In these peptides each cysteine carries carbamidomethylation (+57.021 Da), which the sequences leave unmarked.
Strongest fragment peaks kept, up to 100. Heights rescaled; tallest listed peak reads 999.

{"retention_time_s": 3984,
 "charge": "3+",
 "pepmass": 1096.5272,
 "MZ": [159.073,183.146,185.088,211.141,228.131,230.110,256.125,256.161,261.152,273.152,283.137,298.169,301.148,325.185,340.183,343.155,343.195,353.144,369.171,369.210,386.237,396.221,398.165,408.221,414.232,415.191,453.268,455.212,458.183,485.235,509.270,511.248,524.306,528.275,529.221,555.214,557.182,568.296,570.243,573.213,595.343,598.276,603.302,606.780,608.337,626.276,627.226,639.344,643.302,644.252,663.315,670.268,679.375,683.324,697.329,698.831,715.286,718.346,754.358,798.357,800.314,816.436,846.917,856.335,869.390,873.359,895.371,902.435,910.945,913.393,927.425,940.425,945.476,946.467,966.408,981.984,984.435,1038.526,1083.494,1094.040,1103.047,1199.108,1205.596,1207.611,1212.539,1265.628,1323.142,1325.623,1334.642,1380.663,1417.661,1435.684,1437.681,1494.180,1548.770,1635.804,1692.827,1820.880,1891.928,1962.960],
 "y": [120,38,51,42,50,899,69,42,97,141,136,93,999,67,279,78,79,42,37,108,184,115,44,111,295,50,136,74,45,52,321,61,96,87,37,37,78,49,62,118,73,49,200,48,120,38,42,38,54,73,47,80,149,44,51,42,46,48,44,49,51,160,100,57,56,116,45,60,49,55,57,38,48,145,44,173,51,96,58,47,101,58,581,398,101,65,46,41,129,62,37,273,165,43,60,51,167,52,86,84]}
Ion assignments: b3 at 230.11; y2 at 261.15; b4-H2O at 283.14; b4 at 301.15; a5 at 386.24; b5-H2O at 396.22; y3 at 408.22; b5 at 414.23; int. PIEI at 453.27; int. DPIE at 455.21; y4 at 509.27; b6-NH3 at 511.25; int. PIEIA at 524.31; b6 at 528.28; int. PIEIAA at 595.34; y10^2+ at 603.30; y5 at 608.34; b7-NH3 at 626.28; b7 at 643.30; y6 at 679.38; int. PYEHAV at 697.33; y12^2+ at 718.35; y7 at 816.44; y15^2+ at 846.92; b9-NH3 at 856.34; b9 at 873.36; y16-NH3^2+ at 902.44; y16^2+ at 910.95; y8 at 945.48; y17^2+ at 946.47; y18^2+ at 981.98; y19^2+ at 1038.53; b11 at 1083.49; y20-H2O^2+ at 1094.04; y20^2+ at 1103.05; y22-H2O^2+ at 1199.11; y10 at 1205.60; b12 at 1212.54; y23^2+ at 1265.63; y24^2+ at 1323.14; b13 at 1325.62; y11 at 1334.64; y25^2+ at 1380.66; y12-H2O at 1417.66; y12 at 1435.68; y26^2+ at 1437.68; y13 at 1548.77; y14 at 1635.80; y15 at 1692.83; y16 at 1820.88; y17 at 1891.93; y18 at 1962.96
Best hit: SAAALNDDDPIEIAAQGSLTEPYEHAVTFNK
Estimated probability: 0.99
Modifications: none | Molecular formula: C143H219N37O52 | Monoisotopic mass: 3286.5630 Da | Precursor error: -1.0 ppm | Matched intensity: 69% | Cleavages seen: 25 of 30 | Source protein: Tail tubular protein B (gp34, A9J7C0) | Order taken from the database: S1-A3, P10-I11, P22-Y23, N30-K31

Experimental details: Taxonomy: Pseudomonas phage LUZ19. The peptides come from proteins digested with trypsin. The instrument in this experiment was impact II.